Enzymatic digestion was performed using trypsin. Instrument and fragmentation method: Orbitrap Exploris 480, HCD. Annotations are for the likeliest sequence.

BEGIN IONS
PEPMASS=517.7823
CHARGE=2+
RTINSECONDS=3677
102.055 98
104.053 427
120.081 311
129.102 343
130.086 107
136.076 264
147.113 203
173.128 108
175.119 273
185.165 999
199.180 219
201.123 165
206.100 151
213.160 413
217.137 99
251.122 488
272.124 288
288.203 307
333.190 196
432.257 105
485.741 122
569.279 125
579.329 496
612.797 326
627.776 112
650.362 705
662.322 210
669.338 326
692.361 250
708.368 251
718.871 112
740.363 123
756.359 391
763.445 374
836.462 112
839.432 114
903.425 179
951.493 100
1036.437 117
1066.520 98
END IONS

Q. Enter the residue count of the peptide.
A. A total of 9 residues.

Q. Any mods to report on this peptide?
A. No.

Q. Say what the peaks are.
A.
175.119,y1 +R
579.329,y4 +YIQ
650.362,y5 +A
763.445,y6 +I
272.124,b3 +GDV
136.076,imm. Y

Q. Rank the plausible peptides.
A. GDVIAYIQR (strong, 90%)
Probable second peptide in the scan: LVLSADDKEFVGTR (3+, m/z 517.28): b2 213.160, y3 333.190, y4 432.257, y6 708.368, y7 836.462, y8 951.493, y9 1066.520